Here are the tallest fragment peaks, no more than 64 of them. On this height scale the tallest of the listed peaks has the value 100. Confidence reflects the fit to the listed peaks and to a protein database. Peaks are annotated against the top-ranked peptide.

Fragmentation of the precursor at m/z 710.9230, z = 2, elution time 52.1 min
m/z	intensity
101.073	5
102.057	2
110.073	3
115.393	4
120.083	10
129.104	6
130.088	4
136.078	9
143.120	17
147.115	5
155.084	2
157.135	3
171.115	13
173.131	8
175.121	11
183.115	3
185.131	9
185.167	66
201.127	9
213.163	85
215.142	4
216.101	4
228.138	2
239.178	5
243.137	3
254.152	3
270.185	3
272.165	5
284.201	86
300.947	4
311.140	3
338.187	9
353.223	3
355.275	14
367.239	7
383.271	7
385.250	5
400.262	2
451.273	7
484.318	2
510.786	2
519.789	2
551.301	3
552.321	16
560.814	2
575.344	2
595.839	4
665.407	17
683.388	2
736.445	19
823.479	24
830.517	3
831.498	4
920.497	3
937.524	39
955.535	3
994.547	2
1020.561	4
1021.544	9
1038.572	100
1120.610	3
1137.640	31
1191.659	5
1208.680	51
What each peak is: 175.121 is y1 +R; 338.187 is y2 +Y; 451.273 is y3 +L; 552.321 is y4 +T; 665.407 is y5 +L; 736.445 is y6 +A; 823.479 is y7 +S; 937.524 is y8 +N; 1038.572 is y9 +T; 519.789 is y9^2; 1137.640 is y10 +V; 1208.680 is y11 +A; 213.163 is b2 +VL; 284.201 is b3 +A; 383.271 is b4 +V; 484.318 is b5 +T; 920.497 is y8-17; 1020.561 is y9-18; 1021.544 is y9-17; 510.786 is y9-18^2; 1120.610 is y10-17; 560.814 is y10-17^2; 1191.659 is y11-17; 595.839 is y11-18^2; 185.167 is a2; 355.275 is a4; 143.120 is internal AV-28; 157.135 is internal LA-28; 171.115 is internal AV; 173.131 is internal VT-28; 183.115 is internal VT-18; 185.131 is internal LA; 201.127 is internal VT; 215.142 is internal LT; 216.101 is internal TN; 254.152 is internal AVT-18; 272.165 is internal AVT; 385.250 is internal LAVT; 136.078 is Y immonium
Candidate peptides:
1. VLAVTNSALTLYR (prob. 0.99)
Modifications: none | Theoretical neutral mass: 1419.8086 Da | Precursor mass error: +16.1 ppm | Share of listed intensity explained: 88% | Cleavages seen: 11 of 12 | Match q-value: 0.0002 | Protein's organism: Carnobacterium divergens | Precursor neutral mass: 1419.831 Da | Residues whose order the peaks leave open: V1-L2

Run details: Sample conditions: material: bacterial cells; medium: meat simulation medium; time: exponential growth phase. enzyme=trypsin. Note that the data were acquired on Q Exactive HF-X with HCD fragmentation.